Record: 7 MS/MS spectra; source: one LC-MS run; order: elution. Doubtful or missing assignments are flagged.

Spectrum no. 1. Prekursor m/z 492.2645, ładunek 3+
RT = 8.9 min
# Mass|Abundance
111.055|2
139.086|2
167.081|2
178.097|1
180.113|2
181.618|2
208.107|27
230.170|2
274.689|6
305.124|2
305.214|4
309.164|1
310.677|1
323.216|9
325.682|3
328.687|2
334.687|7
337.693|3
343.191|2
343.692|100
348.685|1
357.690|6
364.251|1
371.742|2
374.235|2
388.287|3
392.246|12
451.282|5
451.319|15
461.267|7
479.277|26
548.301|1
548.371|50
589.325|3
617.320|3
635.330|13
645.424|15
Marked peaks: {"451.319": "y1", "548.371": "y2", "274.689": "y2^2", "645.424": "y3", "323.216": "y3^2", "371.742": "y4^2", "392.246": "b1", "479.277": "b2", "461.267": "b2-H2O", "548.301": "b3-H2O", "635.330": "b4-H3PO4", "364.251": "a1", "451.282": "a2", "305.214": "cleaved tag"}
Sequence: [TMTpro]-SSSS[Phospho]PPPK[TMTpro]
Probability: 0.80
Next best: [TMTpro]-SSS[Phospho]SPPPK[TMTpro] (confidence 0.20)
The site of the modification is ambiguous.

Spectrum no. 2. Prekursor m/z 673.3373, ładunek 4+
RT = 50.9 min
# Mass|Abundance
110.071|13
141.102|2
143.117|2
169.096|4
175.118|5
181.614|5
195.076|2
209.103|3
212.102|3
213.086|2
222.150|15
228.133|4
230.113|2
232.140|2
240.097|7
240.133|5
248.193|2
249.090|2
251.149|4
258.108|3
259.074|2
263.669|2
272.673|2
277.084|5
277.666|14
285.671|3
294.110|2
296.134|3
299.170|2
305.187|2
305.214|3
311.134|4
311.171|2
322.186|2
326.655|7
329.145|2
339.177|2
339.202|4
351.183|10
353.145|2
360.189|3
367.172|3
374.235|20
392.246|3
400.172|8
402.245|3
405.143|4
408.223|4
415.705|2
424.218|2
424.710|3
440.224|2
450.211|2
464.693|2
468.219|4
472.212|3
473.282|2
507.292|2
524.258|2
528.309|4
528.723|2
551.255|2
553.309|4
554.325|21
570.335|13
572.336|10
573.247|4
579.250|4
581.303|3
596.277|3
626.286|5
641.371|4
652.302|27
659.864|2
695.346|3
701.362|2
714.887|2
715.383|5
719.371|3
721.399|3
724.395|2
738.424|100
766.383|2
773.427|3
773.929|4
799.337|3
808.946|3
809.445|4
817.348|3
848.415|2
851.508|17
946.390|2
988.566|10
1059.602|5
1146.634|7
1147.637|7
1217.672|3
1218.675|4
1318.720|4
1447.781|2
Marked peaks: {"175.118": "y1", "232.140": "y2", "402.245": "y4", "473.282": "y5", "570.335": "y6", "285.671": "y6^2", "641.371": "y7", "738.424": "y8", "851.508": "y9", "988.566": "y10", "1059.602": "y11", "1146.634": "y12", "1217.672": "y13", "1318.720": "y14", "659.864": "y14^2", "773.427": "y16^2", "808.946": "y17^2", "472.212": "b1", "817.348": "b4", "946.390": "b5", "553.309": "y6-NH3", "721.399": "y8-NH3", "714.887": "y15-H2O^2", "715.383": "y15-NH3^2", "551.255": "b2-H2O", "572.336": "b3-H3PO4", "652.302": "b3-H2O", "719.371": "b4-H3PO4", "799.337": "b4-H2O", "848.415": "b5-H3PO4", "141.102": "internal PA-CO", "169.096": "internal PA", "209.103": "internal AH", "212.102": "internal QT-H2O", "228.133": "internal VQ", "230.113": "internal QT", "240.097": "internal EQ-H2O", "240.133": "internal APA", "249.090": "internal TM[Oxidation]", "251.149": "internal HL", "258.108": "internal EQ", "259.074": "internal M[Oxidation]E-H2O", "277.084": "internal M[Oxidation]E", "296.134": "internal SAH", "299.170": "internal QAV", "311.134": "internal EQA-H2O", "311.171": "internal APAA", "322.186": "internal AHL", "329.145": "internal EQA", "339.202": "internal PAAV", "367.172": "internal ASAH", "405.143": "internal M[Oxidation]EQ", "408.223": "internal PAPAA", "507.292": "internal PAPAAV", "110.071": "imm H", "305.214": "cleaved tag", "773.929": "y16^2 isotope", "809.445": "y17^2 isotope", "1147.637": "y12 isotope", "1218.675": "y13 isotope"}
Sequence: [TMTpro]-S[Phospho]PTM[Oxidation]EQAVQTASAHLPAPAAVGR
Probability: 0.98

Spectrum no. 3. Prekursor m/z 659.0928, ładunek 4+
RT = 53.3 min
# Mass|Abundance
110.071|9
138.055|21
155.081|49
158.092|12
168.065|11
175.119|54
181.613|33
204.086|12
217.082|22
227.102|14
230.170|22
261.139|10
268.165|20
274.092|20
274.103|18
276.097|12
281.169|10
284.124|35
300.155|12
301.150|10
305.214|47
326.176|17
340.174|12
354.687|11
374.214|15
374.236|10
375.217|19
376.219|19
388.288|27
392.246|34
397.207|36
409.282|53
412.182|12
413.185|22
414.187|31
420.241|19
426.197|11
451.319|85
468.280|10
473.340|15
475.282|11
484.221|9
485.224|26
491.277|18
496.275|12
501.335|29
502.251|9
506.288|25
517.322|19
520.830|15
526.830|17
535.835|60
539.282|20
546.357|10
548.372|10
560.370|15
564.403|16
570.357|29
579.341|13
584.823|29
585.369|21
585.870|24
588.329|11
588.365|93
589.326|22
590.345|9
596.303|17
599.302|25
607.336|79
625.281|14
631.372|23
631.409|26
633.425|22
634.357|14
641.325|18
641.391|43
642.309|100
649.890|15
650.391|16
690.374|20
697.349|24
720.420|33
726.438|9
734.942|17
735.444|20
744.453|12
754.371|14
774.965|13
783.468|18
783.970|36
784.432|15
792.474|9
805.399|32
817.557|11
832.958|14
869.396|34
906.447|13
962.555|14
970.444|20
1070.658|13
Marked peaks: {"451.319": "y1", "817.557": "y4", "409.282": "y4^2", "584.823": "y7^2", "634.357": "y8^2", "392.246": "b1", "539.282": "b2", "596.303": "b3", "697.349": "b4", "754.371": "b5", "869.396": "b6", "970.444": "b7", "1070.658": "y7-H3PO4", "535.835": "y7-H3PO4^2", "585.369": "y8-H3PO4^2", "649.890": "y9-H3PO4^2", "734.942": "y11-H3PO4^2", "783.468": "y12-H3PO4^2", "475.282": "b2-CH4SO", "690.374": "b5-CH4SO", "805.399": "b6-CH4SO", "906.447": "b7-CH4SO", "268.165": "internal PGL", "274.103": "internal TGD", "300.155": "internal GLE", "397.207": "internal PGLE", "496.275": "internal PGLEV", "305.214": "cleaved tag", "585.870": "y8-H3PO4^2 isotope", "650.391": "y9-H3PO4^2 isotope", "735.444": "y11-H3PO4^2 isotope"}
Sequence: [TMTpro]-SM[Oxidation]GTGDTPGLEVPSS[Phospho]PLRK[TMTpro]
Probability: 0.80
Next best: [TMTpro]-SM[Oxidation]GTGDTPGLEVPS[Phospho]SPLRK[TMTpro] (confidence 0.15)
The site of the modification is ambiguous.

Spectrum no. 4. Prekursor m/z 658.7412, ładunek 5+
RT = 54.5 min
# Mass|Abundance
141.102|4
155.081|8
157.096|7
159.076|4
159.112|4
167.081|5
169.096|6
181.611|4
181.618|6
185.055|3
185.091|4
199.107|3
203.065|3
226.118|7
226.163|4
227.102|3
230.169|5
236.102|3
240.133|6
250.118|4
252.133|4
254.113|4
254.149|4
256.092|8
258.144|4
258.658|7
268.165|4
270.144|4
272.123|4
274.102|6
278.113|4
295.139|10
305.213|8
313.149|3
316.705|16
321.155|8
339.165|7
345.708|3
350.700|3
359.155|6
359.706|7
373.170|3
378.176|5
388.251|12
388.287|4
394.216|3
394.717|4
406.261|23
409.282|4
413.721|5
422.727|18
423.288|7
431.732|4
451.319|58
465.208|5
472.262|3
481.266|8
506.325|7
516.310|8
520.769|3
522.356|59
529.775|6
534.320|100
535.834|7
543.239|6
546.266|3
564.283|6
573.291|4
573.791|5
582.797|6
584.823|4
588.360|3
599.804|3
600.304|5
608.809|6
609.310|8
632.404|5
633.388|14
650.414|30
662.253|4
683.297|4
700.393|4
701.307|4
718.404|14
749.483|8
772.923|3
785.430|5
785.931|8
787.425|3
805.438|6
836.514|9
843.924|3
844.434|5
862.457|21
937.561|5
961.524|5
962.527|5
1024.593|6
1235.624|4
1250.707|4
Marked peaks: {"451.319": "y1", "226.163": "y1^2", "522.356": "y2", "650.414": "y3", "749.483": "y4", "836.514": "y5", "937.561": "y6", "1024.593": "y7", "406.261": "b1", "534.320": "b2", "718.404": "b4", "805.438": "b5", "862.457": "b6", "961.524": "b7", "632.404": "y3-H2O", "633.388": "y3-NH3", "516.310": "b2-H2O", "700.393": "b4-H2O", "787.425": "b5-H2O", "506.325": "a2", "141.102": "internal PA-CO", "157.096": "internal GV", "159.076": "internal GT", "167.081": "internal PS-H2O", "169.096": "internal PA", "185.091": "internal PS", "226.118": "internal QP", "240.133": "internal VGT-H2O", "252.133": "internal PAT-H2O", "254.113": "internal PSS-H2O", "258.144": "internal VGT", "270.144": "internal PAT", "272.123": "internal PSS", "295.139": "internal QPS-H2O", "313.149": "internal QPS", "359.155": "internal SGVD", "543.239": "internal PSSGVD", "305.213": "cleaved tag", "962.527": "b7 isotope"}
Sequence: [TMTpro]-TQPSSGVDS[Phospho]AVGTLPATSPQSTSVQAK[TMTpro]
Probability: 0.95

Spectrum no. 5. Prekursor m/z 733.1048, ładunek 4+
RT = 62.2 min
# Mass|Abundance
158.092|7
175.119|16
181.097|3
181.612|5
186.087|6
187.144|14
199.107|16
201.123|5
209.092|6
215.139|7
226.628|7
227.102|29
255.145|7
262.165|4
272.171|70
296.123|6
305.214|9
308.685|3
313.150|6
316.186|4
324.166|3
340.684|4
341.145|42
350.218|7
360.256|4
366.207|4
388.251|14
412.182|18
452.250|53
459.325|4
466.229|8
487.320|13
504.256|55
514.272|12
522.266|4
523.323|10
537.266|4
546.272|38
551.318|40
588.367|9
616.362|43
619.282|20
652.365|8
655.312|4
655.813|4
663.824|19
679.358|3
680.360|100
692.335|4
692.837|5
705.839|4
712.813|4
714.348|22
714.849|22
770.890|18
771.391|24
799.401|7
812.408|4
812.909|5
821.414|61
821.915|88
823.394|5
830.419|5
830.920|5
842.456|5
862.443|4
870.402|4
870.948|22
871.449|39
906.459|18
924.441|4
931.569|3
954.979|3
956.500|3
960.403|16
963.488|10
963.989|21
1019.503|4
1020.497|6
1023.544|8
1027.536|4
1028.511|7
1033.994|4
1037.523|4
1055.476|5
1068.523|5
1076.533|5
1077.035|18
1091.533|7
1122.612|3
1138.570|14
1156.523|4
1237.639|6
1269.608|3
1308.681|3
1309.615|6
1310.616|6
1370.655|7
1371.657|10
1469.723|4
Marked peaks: {"175.119": "y1", "272.171": "y2", "712.813": "y11^2", "870.402": "y14^2", "452.250": "b1", "551.318": "b2", "680.360": "b3", "906.459": "b5", "1020.497": "b6", "1091.533": "b7", "158.092": "y1-NH3", "255.145": "y2-NH3", "504.256": "y4-H3PO4", "619.282": "y5-H3PO4", "960.403": "y8-H3PO4", "663.824": "y11-H3PO4^2", "714.348": "y12-H3PO4^2", "770.890": "y13-H3PO4^2", "821.414": "y14-H3PO4^2", "870.948": "y15-H3PO4^2", "963.488": "y17-H3PO4^2", "1076.533": "y19-H3PO4^2", "487.320": "b2-CH4SO", "616.362": "b3-CH4SO", "842.456": "b5-CH4SO", "956.500": "b6-CH4SO", "1027.536": "b7-CH4SO", "523.323": "a2", "652.365": "a3", "181.097": "internal TP-H2O", "186.087": "internal NA", "187.144": "internal TI-CO", "199.107": "internal TP", "201.123": "internal VT", "209.092": "internal EP-H2O", "215.139": "internal TI", "227.102": "internal EP", "316.186": "internal TIT", "341.145": "internal PEN", "412.182": "internal PENA", "305.214": "cleaved tag", "714.849": "y12-H3PO4^2 isotope", "771.391": "y13-H3PO4^2 isotope", "821.915": "y14-H3PO4^2 isotope", "871.449": "y15-H3PO4^2 isotope", "963.989": "y17-H3PO4^2 isotope"}
Sequence: [TMTpro]-M[Oxidation]VEPENAVTITPLRPEDDYS[Phospho]PR
Probability: 0.99

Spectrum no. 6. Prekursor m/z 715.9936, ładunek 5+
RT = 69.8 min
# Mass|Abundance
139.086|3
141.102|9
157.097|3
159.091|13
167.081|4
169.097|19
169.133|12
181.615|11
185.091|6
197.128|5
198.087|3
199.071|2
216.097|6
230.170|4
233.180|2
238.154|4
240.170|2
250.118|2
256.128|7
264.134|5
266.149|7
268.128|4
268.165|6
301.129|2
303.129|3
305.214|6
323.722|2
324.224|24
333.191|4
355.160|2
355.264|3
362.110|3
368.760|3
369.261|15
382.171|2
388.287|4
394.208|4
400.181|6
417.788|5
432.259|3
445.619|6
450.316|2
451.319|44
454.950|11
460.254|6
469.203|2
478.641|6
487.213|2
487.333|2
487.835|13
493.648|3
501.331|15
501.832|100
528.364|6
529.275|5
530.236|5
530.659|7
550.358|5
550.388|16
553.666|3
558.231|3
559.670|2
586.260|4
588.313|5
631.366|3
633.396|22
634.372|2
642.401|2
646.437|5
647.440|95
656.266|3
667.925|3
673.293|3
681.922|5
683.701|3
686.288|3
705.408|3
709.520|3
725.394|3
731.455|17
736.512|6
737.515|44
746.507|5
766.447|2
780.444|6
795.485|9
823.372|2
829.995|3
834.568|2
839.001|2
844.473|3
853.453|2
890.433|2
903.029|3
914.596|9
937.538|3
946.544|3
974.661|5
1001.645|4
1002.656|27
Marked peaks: {"451.319": "y1", "550.388": "y2", "647.440": "y3", "324.224": "y3^2", "746.507": "y4", "914.596": "y6", "737.515": "b1", "369.261": "b1^2", "834.568": "b2", "417.788": "b2^2", "1002.656": "b4", "501.832": "b4^2", "550.358": "b5^2", "780.444": "b9^2", "844.473": "b10^2", "633.396": "b7-H3PO4^2", "681.922": "b8-H3PO4^2", "731.455": "b9-H3PO4^2", "795.485": "b10-H3PO4^2", "839.001": "b11-H3PO4^2", "903.029": "b12-H3PO4^2", "946.544": "b13-H3PO4^2", "709.520": "a1", "974.661": "a4", "141.102": "internal PA-CO", "157.097": "internal SP-CO", "167.081": "internal SP-H2O", "169.097": "internal PA", "169.133": "internal PV-CO", "185.091": "internal SP", "197.128": "internal PV", "198.087": "internal QS-H2O", "216.097": "internal QS", "256.128": "internal SPA", "266.149": "internal PPA", "268.165": "internal PAV", "301.129": "internal NW", "303.129": "internal SQS", "362.110": "internal PPS[Phospho]", "400.181": "internal SQSP", "460.254": "internal PPAPP", "558.231": "internal PPS[Phospho]PV", "586.260": "internal PSTNW", "673.293": "internal PSTNWS", "686.288": "internal PPS[Phospho]PVQ", "159.091": "imm W", "305.214": "cleaved tag"}
Sequence: [TMTpro]-K[TMTpro]PPAPPS[Phospho]PVQSQSPSTNWSPAVPVK[TMTpro]
Probability: 0.99

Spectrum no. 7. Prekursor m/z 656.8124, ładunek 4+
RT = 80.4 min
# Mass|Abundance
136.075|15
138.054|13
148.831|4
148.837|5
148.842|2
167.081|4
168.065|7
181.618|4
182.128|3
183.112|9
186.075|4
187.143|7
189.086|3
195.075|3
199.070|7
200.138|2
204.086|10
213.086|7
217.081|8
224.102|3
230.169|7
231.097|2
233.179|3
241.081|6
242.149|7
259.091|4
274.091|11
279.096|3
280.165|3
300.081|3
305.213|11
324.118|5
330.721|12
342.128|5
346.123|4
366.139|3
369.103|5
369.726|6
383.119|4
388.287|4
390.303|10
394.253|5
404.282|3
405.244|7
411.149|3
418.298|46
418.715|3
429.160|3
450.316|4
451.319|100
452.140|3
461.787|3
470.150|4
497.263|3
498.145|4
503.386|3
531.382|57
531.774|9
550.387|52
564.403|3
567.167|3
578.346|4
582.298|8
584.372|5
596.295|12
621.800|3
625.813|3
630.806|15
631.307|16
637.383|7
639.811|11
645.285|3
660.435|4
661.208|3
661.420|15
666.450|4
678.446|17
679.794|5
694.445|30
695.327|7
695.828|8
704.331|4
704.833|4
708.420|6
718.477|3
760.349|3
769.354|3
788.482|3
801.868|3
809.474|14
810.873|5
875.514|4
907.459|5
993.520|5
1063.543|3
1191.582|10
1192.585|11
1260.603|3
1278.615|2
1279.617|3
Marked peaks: {"451.319": "y1", "550.387": "y2", "678.446": "y3", "418.298": "b1", "531.382": "b2", "694.445": "b3", "809.474": "b4", "660.435": "y3-H2O", "661.420": "y3-NH3", "993.520": "b6-H3PO4", "390.303": "a1", "503.386": "a2", "666.450": "a3", "189.086": "internal ES-CO", "199.070": "internal ES-H2O", "213.086": "internal ET-H2O", "217.081": "internal ES", "231.097": "internal ET", "241.081": "internal EE-H2O", "242.149": "internal LQ", "259.091": "internal EE", "279.096": "internal YD", "346.123": "internal ESE", "136.075": "imm Y", "305.213": "cleaved tag"}
Sequence: [TMTpro]-IIYDS[Phospho]DS[Phospho]ESEETLQVK[TMTpro]
Probability: 0.70
Next best: [TMTpro]-IIYDS[Phospho]DSES[Phospho]EETLQVK[TMTpro] (confidence 0.20); [TMTpro]-IIYDS[Phospho]DSESEET[Phospho]LQVK[TMTpro] (confidence 0.05)
The site of the modification is ambiguous.

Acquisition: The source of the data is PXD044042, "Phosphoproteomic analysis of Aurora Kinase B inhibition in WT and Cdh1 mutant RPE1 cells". The sample analysed here came from Homo sapiens. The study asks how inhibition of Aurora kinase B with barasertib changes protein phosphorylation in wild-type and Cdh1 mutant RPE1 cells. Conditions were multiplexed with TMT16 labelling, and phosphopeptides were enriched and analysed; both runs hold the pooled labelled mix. Sample conditions: strain: RPE1; material: cells; tmt mix: wild type and Cdh1 mutant, barasertib and untreated. The peptides come from proteins digested with trypsin. Run on Orbitrap Eclipse, fragmented with HCD.